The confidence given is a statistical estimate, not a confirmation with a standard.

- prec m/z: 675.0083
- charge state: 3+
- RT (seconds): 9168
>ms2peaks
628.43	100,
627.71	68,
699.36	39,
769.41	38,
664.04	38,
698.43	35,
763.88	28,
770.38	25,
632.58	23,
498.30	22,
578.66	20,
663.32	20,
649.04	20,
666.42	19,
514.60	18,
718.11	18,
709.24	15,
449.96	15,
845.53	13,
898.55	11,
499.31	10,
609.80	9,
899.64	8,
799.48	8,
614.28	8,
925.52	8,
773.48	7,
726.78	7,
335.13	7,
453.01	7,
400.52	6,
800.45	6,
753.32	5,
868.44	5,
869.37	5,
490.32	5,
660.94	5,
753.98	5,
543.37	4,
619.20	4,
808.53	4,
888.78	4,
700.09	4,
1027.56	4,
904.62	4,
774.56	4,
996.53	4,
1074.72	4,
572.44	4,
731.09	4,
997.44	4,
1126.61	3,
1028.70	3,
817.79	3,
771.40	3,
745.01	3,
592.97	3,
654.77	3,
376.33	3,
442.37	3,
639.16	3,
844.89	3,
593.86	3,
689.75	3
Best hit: [TMT6plex]-ELAQQVQ[Deamidated]QVAAEYC[Carbamidomethyl]R (prob. 40%) or [TMT6plex]-ELAQQ[Deamidated]VQQVAAEYC[Carbamidomethyl]R (prob. 25%) or [TMT6plex]-ELAQ[Deamidated]QVQQVAAEYC[Carbamidomethyl]R (prob. 25%)
The fragments leave the site open.
Source protein: Probable ATP-dependent RNA helicase DDX5 (DDX5, P17844) | Location: 178-192 | Species: Homo sapiens | Neutral mass: 2022.003 Da
Annotated peaks (top candidate):
627.71	b9++
699.36	b11++
769.41	y6
698.43	y5
763.88	b12++
498.30	y3
578.66	b8++
663.32	b10++
514.60	b7++
449.96	b6++
898.55	b6
899.64	b6 M+1
799.48	b5
335.13	y2
868.44	y7
543.37	b3
1027.56	b7
996.53	y8

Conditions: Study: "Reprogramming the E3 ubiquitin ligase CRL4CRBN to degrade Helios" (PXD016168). The sample comes from Homo sapiens. Sample details: run type: fraction series; strain: Jurkat; material: cells; health: T-cell acute lymphoblastic leukemia cell line; time: 4 hours; tmt channels: vehicle (DMSO) x3, ALV1 1 µM, ALV2 1 µM; fraction: 24. The proteins were cleaved with trypsin. Instrument and fragmentation method: Orbitrap Fusion Lumos, CID. Fragments were measured at unit resolution, so match them within 0.5 m/z.